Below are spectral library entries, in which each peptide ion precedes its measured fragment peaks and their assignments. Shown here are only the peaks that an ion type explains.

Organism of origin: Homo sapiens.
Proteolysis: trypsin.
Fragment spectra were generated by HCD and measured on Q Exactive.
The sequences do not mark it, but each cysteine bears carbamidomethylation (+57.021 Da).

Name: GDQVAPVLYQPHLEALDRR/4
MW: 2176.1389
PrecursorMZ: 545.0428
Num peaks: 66
101.071 86 imm Q
110.071 13 imm H
112.087 6 imm R-NH3
136.076 33 imm Y
141.102 21 internal AP-CO
143.117 6 internal VA-CO
145.061 15 a2
157.108 5 y1-H2O
166.113 10 y2(2+)
169.097 24 internal AP
169.133 87 internal PV-CO
171.113 2 internal VA
173.056 34 b2
175.119 34 y1
185.165 8 internal VL-CO
197.128 48 internal PV
200.140 9 internal QV-CO
207.124 6 internal PH-CO
213.159 4 internal VL
228.134 6 internal QV
235.119 21 internal PH
244.093 14 internal DQ
249.159 10 internal LY-CO
251.150 2 internal HL
268.165 10 internal VAP
273.119 5 a3
277.155 6 internal LY
283.104 8 b3-H2O
284.088 4 b3-NH3
292.128 10 internal YQ
301.114 53 b3
310.212 16 internal PVL
313.210 8 y2-H2O
314.193 4 y2-NH3
331.220 33 y2
337.190 3 y8(3+)
369.543 2 y9(3+)
372.187 5 a4
400.182 11 b4
405.214 4 internal LYQ
443.222 2 a5
471.220 2 b5
496.769 4 y8-NH3(2+)
505.281 9 y8(2+)
553.806 67 y9(2+)
569.646 7 y14(3+)
608.826 5 y10-H2O(2+)
609.325 18 y10-NH3(2+)
613.344 2 y5-NH3
617.835 12 y10(2+)
630.367 7 y5
690.364 3 y11-H2O(2+)
690.858 4 y11-NH3(2+)
699.367 56 y11(2+)
742.382 5 y6-NH3
746.900 5 y12-H2O(2+)
747.398 13 y12-NH3(2+)
755.908 100 y12(2+)
796.925 4 y13-NH3(2+)
805.443 49 y13(2+)
853.968 13 y14(2+)
872.487 2 y7
992.525 2 y8-NH3
1088.588 4 y9-H2O
1089.575 11 y9-NH3
1106.612 7 y9
Reliability: 99%